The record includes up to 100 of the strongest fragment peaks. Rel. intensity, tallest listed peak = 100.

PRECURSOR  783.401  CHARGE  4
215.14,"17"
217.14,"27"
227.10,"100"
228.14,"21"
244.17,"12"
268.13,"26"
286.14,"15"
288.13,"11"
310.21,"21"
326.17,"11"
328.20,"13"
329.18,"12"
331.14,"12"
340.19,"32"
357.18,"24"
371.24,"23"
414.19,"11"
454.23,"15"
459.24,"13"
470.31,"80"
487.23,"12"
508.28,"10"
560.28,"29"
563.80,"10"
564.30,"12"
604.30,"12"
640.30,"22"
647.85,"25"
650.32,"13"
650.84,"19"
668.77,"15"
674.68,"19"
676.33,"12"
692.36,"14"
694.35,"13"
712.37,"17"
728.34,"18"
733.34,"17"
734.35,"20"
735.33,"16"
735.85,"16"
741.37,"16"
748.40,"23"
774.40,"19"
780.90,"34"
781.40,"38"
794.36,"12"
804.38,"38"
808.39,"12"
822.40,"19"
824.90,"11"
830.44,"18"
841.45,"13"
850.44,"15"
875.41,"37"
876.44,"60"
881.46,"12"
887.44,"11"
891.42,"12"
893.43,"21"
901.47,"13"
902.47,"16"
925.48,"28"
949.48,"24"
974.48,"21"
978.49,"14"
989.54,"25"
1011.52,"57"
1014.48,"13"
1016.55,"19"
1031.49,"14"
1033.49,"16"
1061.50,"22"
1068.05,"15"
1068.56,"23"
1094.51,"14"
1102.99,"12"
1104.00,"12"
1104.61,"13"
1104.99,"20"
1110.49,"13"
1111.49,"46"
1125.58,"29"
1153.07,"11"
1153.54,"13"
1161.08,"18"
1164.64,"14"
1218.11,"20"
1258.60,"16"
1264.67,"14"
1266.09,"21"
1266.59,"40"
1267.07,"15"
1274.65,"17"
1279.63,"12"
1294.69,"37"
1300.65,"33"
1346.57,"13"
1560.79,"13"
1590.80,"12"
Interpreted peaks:
y3: 371.24
y4: 470.31
y6: 748.40
y8: 989.54
y9++: 563.80
y11: 1294.69
y11++: 647.85
y12++: 712.37
y13: 1560.79
y13++: 780.90
y14++: 830.44
y17++: 1011.52
y17+++: 674.68
y18++: 1068.05
y19++: 1125.58
y20++: 1161.08
y20+++: 774.40
y21++: 1218.11
y22++: 1274.65
y24+++: 925.48
b3: 286.14
b4: 357.18
b5: 454.23
b3-H2O: 268.13
a4: 329.18
int. DLP: 326.17
int. PEL: 340.19
int. PQHVHE: 728.34
y9++ 13C: 564.30
y13++ 13C: 781.40
y18++ 13C: 1068.56
Proposed sequence: STPAPELNADLPQHVHEPAHIQYDVPVR
Posterior probability: 0.99
PTMs: none; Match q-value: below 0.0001; Neutral mass: 3129.575 Da; Stretches of unproven order: S1-P3, P12-H14, P18-A19, I21-Q22, Y23-D24, P26-R28

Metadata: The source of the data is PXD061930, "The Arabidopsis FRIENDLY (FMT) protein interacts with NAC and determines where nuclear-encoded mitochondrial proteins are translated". Biological source: Arabidopsis thaliana. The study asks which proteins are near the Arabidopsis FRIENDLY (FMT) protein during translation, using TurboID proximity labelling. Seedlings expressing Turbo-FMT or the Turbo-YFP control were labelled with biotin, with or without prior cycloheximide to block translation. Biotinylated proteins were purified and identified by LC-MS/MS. Experimental condition: material: seedlings; time: 8 days growth, 6 h biotin labelling; medium: liquid medium; extract: streptavidin-purified biotinylated proteins, on-bead trypsin digest. Protein digestion was performed with trypsin. The experiment used Q Exactive Plus as its mass spectrometer.